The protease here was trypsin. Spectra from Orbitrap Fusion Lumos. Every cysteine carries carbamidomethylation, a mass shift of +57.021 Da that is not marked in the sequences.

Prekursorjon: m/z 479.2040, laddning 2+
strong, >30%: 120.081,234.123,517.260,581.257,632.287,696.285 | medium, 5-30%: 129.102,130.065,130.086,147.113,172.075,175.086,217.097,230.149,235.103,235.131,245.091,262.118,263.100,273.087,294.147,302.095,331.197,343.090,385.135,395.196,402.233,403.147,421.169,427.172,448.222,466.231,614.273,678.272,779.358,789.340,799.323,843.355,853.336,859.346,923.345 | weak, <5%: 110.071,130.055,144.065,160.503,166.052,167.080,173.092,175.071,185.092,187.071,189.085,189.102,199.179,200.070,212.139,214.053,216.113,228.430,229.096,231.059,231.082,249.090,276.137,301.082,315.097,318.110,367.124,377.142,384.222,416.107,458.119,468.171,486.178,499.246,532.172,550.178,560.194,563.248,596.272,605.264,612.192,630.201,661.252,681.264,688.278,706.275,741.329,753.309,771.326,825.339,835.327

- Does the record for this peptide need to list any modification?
  Yes, this peptide carries oxidation on M7.

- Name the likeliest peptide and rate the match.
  {"NFDDATM[Oxidation]K": "high"}

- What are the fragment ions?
  y1 147.113
y2 294.147
y3 395.196
y4 466.231
y5 581.257
y6 696.285
y7 843.355
b2 262.118
b3 377.142
y1-H2O 129.102
y1-NH3 130.086
y2-CH4SO 230.149
y2-H2O 276.137
y3-CH4SO 331.197
y4-CH4SO 402.233
y4-H2O 448.222
y5-CH4SO 517.260
y5-H2O 563.248
y6-CH4SO 632.287
y6-H2O 678.272
y7-CH4SO 779.358
y7-H2O 825.339
b2-NH3 245.091
a2 234.123
AT internal 173.092
DA internal 187.071
DD internal 231.059
TM[Oxidation] internal 249.090
FD internal 263.100
DDA internal 302.095
DDAT internal 403.147
Imm-F 120.081

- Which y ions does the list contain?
  y1, y2, y3, y4, y5, y6 and y7.

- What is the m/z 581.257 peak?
  At m/z 581.257: y5, corresponding to the last 5 residues (DATMK), charge 1+.

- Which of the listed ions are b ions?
  b2 and b3.

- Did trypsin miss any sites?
  None.